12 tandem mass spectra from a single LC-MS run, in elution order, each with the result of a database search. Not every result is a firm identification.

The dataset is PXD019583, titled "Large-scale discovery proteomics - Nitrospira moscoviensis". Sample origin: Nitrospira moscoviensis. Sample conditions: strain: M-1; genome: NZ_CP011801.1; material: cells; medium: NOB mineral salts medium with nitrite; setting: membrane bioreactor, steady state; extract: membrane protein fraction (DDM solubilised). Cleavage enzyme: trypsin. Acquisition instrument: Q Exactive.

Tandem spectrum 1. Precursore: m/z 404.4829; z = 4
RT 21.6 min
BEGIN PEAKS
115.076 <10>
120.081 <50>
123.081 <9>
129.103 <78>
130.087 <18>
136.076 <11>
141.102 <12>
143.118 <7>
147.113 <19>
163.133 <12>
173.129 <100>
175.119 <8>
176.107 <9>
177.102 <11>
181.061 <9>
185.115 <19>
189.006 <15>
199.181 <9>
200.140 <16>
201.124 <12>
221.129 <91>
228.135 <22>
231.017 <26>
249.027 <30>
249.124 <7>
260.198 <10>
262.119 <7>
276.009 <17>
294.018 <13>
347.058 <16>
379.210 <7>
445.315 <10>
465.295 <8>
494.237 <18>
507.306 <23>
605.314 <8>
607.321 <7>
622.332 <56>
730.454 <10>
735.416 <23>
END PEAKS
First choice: SLQDEIAKGDIK(+57.02)LK
Assignment confidence: 40%
Close rivals: anything else (60%)
Neutral mass: 1613.902 Da
Peak labels: y1-H2O 129.103 | y1-NH3 130.087 | y1 147.113 | a2 173.129 | b2 201.124 | y2 260.198 | y3 445.315 | y8(2+) 465.295 | y6 730.454

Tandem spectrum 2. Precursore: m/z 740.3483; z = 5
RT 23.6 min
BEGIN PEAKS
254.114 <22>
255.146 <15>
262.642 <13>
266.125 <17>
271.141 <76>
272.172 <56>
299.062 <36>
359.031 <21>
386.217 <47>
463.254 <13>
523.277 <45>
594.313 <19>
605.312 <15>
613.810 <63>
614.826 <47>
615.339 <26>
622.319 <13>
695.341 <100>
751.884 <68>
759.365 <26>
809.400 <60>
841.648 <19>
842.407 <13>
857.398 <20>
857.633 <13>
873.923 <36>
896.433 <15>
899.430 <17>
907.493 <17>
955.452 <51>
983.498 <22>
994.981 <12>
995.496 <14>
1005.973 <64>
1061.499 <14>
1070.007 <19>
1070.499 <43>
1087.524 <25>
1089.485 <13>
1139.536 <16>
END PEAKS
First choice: NGVVM(+15.99)RVEQNYDHQTYEDLYGNRGTFAHNPR isolated at M+1
Assignment confidence: 80%
Close rivals: NGVVM(+15.99)RVEQN(+0.98)YDHQTYEDLYGNRGTFAHNPR (10%)
The 1 Da shift has two readings: isotope or deamidation.
Neutral mass: 3696.705 Da (M+1 peak)
Peak labels, taking the likeliest candidate: b3-NH3 254.114 | y2-NH3 255.146 | int(HQ) 266.125 | b3 271.141 | y2 272.172 | y3 386.217 | y4 523.277 | y5 594.313 | y11(2+) 613.810 | y12(2+) 695.341 | y13(2+) 751.884 | y19(3+) 759.365 | y14(2+) 809.400 | y15(2+) 873.923 | y16(2+) 955.452 | y17(2+) 1005.973 | y18-NH3(2+) 1061.499 | y18(2+) 1070.007

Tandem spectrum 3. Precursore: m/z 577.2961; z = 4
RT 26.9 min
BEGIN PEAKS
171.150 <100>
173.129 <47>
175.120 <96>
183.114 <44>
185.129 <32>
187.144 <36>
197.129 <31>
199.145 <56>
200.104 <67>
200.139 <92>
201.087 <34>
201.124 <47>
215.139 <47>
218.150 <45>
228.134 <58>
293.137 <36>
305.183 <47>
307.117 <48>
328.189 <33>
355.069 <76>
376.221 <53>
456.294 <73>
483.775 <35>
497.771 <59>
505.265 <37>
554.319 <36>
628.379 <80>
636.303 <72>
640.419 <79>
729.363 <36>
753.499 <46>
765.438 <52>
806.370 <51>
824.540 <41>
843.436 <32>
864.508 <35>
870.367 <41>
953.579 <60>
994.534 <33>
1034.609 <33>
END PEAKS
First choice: AKGASHVETLINLTSM(+15.99)MEASAK isolated at M+1
Assignment confidence: 85%
Close rivals: anything else (15%)
Modified residues: oxidation on M16
Explained intensity: 32%
Neutral mass: 2305.155 Da (M+1 peak)
Peak labels: b2-NH3 183.114 | b2 200.139 | y2-NH3 201.124 | y2 218.150 | y3 305.183 | y4 376.221 | b10(2+) 497.771 | y5 505.265 | b11(2+) 554.319 | y6 636.303 | y8-CH4SO 806.370 | y8 870.367 | b10 994.534

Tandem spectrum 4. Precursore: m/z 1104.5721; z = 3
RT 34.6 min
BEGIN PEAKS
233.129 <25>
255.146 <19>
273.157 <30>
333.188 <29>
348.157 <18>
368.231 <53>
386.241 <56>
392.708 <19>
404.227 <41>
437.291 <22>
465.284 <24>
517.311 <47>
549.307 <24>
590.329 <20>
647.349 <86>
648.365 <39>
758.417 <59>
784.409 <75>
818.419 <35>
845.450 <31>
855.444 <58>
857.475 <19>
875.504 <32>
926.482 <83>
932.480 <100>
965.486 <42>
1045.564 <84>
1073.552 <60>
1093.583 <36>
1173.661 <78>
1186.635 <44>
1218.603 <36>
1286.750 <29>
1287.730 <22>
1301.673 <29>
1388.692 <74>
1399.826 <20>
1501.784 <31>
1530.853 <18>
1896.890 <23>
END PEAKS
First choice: GSKIYVGGLPYSTTEQQLSDLFAAHGSVASAR isolated at M+1
Assignment confidence: 99%
Close rivals: none found
Modified residues: none
Explained intensity: 55%
Neutral mass: 3310.694 Da (M+1 peak)
Peak labels: b3-H2O 255.146 | b3 273.157 | y3 333.188 | int(PYS) 348.157 | b4-H2O 368.231 | b4 386.241 | y8(2+) 392.708 | y4 404.227 | b5 549.307 | y6 590.329 | y7 647.349 | y8 784.409 | y9 855.444 | b9 875.504 | y10 926.482 | y11 1073.552 | y12 1186.635 | y23(2+) 1218.603 | y13 1301.673 | y14 1388.692 | y15 1501.784

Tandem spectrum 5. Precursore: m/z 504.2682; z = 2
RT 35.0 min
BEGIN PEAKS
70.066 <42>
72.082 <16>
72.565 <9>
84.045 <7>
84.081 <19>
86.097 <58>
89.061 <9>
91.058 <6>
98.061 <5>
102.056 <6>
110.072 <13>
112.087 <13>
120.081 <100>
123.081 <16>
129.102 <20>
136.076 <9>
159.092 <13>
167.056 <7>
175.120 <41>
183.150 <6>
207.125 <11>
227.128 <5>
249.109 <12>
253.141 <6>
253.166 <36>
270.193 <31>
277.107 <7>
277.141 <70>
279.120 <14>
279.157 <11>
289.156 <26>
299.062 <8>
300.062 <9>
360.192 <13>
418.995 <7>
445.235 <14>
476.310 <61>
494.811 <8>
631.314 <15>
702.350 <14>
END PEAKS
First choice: (+27.99)-LFAWMRR
Assignment confidence: 90%
Close rivals: none found
Modified residues: formylation on the N-terminus
Explained intensity: 39%
Neutral mass: 1006.522 Da
Peak labels: imm(L/I) 86.097 | imm(R-NH3) 112.087 | imm(F) 120.081 | imm(W) 159.092 | y1 175.120 | b2 289.156 | b3 360.192 | y3-NH3 445.235 | y4-NH3 631.314 | y5-NH3 702.350

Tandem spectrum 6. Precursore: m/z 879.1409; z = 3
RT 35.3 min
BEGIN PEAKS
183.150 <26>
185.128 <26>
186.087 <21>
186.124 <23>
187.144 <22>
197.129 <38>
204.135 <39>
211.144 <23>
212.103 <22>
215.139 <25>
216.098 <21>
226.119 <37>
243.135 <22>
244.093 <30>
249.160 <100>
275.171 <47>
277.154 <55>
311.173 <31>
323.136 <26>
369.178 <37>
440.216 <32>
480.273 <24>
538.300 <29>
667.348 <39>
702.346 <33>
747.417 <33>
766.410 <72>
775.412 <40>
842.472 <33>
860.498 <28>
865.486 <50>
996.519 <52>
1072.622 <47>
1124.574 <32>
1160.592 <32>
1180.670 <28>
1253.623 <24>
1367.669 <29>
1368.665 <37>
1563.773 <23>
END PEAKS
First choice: (+27.99)-ALPAKEHIALPVNEQMVVELYSR
Assignment confidence: 15%
Close rivals: ALPAK(+27.99)EHIALPVNEQMVVELYSR (10%); anything else (75%)
These differ only in where the modification sits.
Neutral mass: 2634.401 Da
Peak labels, taking the likeliest candidate: a2 185.128 | int(PVN) 311.173 | int(PVNE) 440.216 | b9(2+) 480.273 | y4 538.300 | y5 667.348 | b14-H2O(2+) 747.417 | y6 766.410 | b7 775.412 | y7 865.486 | y8 996.519 | b10 1072.622 | y9 1124.574 | y10 1253.623 | y11 1367.669 | y11 iso1 1368.665 | y13 1563.773

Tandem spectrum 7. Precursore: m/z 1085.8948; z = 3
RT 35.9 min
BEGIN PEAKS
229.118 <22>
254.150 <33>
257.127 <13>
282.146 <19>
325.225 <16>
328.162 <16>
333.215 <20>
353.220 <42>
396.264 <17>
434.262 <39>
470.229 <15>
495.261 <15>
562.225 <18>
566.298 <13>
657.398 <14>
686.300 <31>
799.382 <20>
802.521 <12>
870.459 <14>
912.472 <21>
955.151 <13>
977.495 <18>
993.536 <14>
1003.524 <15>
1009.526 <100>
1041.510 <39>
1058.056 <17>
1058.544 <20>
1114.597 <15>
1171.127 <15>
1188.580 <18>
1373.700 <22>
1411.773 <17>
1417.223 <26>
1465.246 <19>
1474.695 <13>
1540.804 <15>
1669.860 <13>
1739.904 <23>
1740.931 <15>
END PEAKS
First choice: EVPPSSTTDLIEFVAQETEQNHRVITSVK isolated at M+1
Assignment confidence: 90%
Close rivals: none found
Modified residues: none
Explained intensity: 46%
Neutral mass: 3254.663 Da (M+1 peak)
Peak labels: b2 229.118 | int(PPS) 282.146 | y3 333.215 | y4 434.262 | int(PPSST) 470.229 | b8 799.382 | y7 802.521 | y15(2+) 870.459 | y17(2+) 993.536 | y27(3+) 1009.526 | y18(2+) 1058.056 | y19(2+) 1114.597 | y20(2+) 1171.127 | y12 1411.773 | y26(2+) 1465.246 | y13 1540.804 | y15 1739.904

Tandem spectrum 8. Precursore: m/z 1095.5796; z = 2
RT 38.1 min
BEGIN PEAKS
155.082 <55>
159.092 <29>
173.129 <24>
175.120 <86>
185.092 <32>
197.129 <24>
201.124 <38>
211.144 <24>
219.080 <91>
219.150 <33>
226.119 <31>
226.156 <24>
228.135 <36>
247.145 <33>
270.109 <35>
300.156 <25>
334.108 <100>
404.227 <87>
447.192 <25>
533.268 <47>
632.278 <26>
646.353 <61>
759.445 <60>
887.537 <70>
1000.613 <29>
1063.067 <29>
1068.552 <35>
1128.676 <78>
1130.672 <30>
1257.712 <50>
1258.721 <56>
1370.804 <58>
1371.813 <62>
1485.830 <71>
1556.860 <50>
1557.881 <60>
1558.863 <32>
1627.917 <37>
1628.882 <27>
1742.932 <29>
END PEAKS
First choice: M(+15.99)ADLNAADLEGAIKIIEGTAR isolated at M+2
Assignment confidence: 98%
Close rivals: none found
Modified residues: oxidation on M1
Explained intensity: 71%
Neutral mass: 2189.145 Da (M+2 peak)
Peak labels: b2-CH4SO 155.082 | y1 175.120 | b2 219.080 | int(LN) 228.135 | b3-CH4SO 270.109 | int(ADL) 300.156 | b3 334.108 | y4 404.227 | b4 447.192 | y5 533.268 | b6 632.278 | y6 646.353 | y7 759.445 | y8 887.537 | y9 1000.613 | y11 1128.676 | y12 1257.712 | y12 iso1 1258.721 | y13 1370.804 | y13 iso1 1371.813 | y14 1485.830 | y15 1556.860 | y16 1627.917

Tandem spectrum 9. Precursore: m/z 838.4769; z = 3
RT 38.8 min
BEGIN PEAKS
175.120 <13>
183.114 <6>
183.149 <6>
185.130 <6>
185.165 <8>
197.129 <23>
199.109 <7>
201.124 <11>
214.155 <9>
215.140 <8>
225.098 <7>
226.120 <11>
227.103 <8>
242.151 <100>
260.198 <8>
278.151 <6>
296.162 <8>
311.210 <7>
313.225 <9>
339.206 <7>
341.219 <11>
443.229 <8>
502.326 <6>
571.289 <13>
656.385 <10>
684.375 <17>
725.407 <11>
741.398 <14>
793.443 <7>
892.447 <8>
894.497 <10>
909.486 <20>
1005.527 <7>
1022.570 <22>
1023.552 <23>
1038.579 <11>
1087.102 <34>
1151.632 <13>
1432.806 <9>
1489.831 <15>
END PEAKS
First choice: GAIVPPTFGALGPAIKETYQELLK
Assignment confidence: 90%
Close rivals: none found
Modified residues: none
Explained intensity: 63%
Neutral mass: 2512.409 Da
Specificity: one end was not made by the enzyme
Peak labels: int(AI) 185.130 | int(VP) 197.129 | int(PT) 199.109 | a3 214.155 | int(GPA) 226.120 | b3 242.151 | y2 260.198 | int(PPT-H2O) 278.151 | int(PPT) 296.162 | a4 313.225 | int(ALGP) 339.206 | b4 341.219 | int(PPTF) 443.229 | y4 502.326 | int(PPTFGA) 571.289 | y6 793.443 | y7 894.497 | y8-H2O 1005.527 | y19(2+) 1038.579 | y20(2+) 1087.102 | y9 1151.632 | y12 1432.806 | y13 1489.831

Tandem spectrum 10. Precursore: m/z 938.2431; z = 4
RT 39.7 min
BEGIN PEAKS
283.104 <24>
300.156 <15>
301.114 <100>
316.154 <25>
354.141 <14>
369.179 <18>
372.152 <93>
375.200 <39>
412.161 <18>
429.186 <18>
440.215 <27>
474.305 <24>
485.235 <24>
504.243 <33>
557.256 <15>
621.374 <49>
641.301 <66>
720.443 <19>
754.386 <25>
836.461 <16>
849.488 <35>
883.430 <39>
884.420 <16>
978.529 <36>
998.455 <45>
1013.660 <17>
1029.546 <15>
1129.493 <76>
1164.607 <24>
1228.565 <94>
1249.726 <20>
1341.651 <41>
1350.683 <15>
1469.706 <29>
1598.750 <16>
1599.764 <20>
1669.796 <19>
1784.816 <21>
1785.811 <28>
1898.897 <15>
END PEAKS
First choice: SLDIIDKSGVPYRLNPMGTVLEGEWEEVFTVVR isolated at M+1
Assignment confidence: 90%
Close rivals: none found
Modified residues: none
Explained intensity: 21%
Neutral mass: 3748.943 Da (M+1 peak)
Peak labels: int(LEG) 300.156 | b3 316.154 | y4 474.305 | y5 621.374 | y6 720.443 | b15(2+) 836.461 | y7 849.488 | y8 978.529 | b19(2+) 1029.546 | y9 1164.607 | y11 1350.683

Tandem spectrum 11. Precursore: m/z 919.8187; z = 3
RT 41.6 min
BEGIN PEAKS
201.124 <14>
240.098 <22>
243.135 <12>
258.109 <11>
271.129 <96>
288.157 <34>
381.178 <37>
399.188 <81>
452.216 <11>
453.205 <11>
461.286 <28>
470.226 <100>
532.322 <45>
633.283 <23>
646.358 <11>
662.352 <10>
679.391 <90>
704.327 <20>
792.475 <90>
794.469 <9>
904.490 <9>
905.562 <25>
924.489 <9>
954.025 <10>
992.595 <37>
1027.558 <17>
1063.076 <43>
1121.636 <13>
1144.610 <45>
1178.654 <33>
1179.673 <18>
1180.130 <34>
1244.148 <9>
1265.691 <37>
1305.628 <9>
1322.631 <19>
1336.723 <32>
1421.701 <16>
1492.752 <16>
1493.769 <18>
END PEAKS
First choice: (+27.99)-LEQAYAFVRDTVASGESILFAGTKR
Assignment confidence: 90%
Close rivals: none found
Modified residues: formylation on the N-terminus
Explained intensity: 91%
Neutral mass: 2756.434 Da
Peak labels: int(TV) 201.124 | int(EQ-H2O) 240.098 | a2 243.135 | int(EQ) 258.109 | b2 271.129 | b3-H2O 381.178 | b3 399.188 | b4-H2O 452.216 | b4-NH3 453.205 | y4 461.286 | b4 470.226 | y5 532.322 | b5 633.283 | y6 679.391 | b6 704.327 | y7 792.475 | y17(2+) 904.490 | y8 905.562 | y18(2+) 954.025 | y9 992.595 | y19(2+) 1027.558 | y20(2+) 1063.076 | y10 1121.636 | y21(2+) 1144.610 | y11 1178.654 | y22(2+) 1180.130 | y23(2+) 1244.148 | y12 1265.691 | b11-NH3 1305.628 | b11 1322.631 | y13 1336.723 | b12 1421.701 | b13 1492.752

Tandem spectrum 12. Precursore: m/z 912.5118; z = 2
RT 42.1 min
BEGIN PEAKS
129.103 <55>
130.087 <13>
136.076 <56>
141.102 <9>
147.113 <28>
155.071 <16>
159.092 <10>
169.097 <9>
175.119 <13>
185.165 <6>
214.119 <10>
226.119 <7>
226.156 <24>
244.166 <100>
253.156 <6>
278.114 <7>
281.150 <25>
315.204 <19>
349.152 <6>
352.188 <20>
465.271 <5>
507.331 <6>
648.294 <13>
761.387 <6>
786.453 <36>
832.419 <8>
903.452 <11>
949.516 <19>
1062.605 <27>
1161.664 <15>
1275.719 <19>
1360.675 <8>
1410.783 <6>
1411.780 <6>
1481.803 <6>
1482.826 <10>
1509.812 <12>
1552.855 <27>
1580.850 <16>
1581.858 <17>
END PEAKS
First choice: (+27.99)-LIRLFDYLVNYAAPK
Assignment confidence: 65%
Close rivals: anything else (35%)
Neutral mass: 1823.009 Da
Peak labels: y1-H2O 129.103 | y1-NH3 130.087 | imm(Y) 136.076 | int(AP-CO) 141.102 | y1 147.113 | int(AP) 169.097 | int(VN) 214.119 | y2-H2O 226.156 | y2 244.166 | int(NY) 278.114 | y3 315.204 | int(NYA) 349.152 | b4-NH3 507.331 | b6 786.453 | b7 949.516 | b8 1062.605 | b9 1161.664 | b10 1275.719 | b12 1509.812 | a13 1552.855 | b13 1580.850 | b13 iso1 1581.858